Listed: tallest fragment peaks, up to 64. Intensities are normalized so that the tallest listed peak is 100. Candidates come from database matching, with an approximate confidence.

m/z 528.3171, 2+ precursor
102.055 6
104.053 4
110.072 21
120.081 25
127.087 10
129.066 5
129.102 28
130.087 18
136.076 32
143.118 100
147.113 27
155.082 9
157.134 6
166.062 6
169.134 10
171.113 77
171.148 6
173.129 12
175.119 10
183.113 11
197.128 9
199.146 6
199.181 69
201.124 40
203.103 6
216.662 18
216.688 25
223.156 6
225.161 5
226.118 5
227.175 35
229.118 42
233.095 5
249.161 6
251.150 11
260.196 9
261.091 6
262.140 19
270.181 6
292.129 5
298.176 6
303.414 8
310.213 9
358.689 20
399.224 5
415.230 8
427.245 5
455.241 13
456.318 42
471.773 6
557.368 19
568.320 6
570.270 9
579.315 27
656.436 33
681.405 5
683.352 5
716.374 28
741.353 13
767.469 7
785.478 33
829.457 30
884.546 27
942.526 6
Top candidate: IIIHGFIDK, probability 99%
PTMs: none
Chemical formula: C51H82N12O12
Calculated mass: 1054.6175 Da
Mass error: +2.0 ppm
Precursor neutral mass: 1054.620 Da
Peaks accounted for:
mz,ion
110.072,immonium H
120.081,immonium F
129.102,y1-H2O
130.087,y1-NH3
147.113,y1
199.181,a2
227.175,b2
262.140,y2
358.689,y6^2
415.230,y7^2
455.241,internal-IHGF
471.773,y8^2
579.315,y5
681.405,b6
716.374,y6
829.457,y7
942.526,y8

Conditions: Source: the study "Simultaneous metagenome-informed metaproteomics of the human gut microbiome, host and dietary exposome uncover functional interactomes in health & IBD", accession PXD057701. Organisms in this study: Homo sapiens and Mus musculus. Enzymatic digestion was performed using trypsin. Precursors were fragmented using HCD.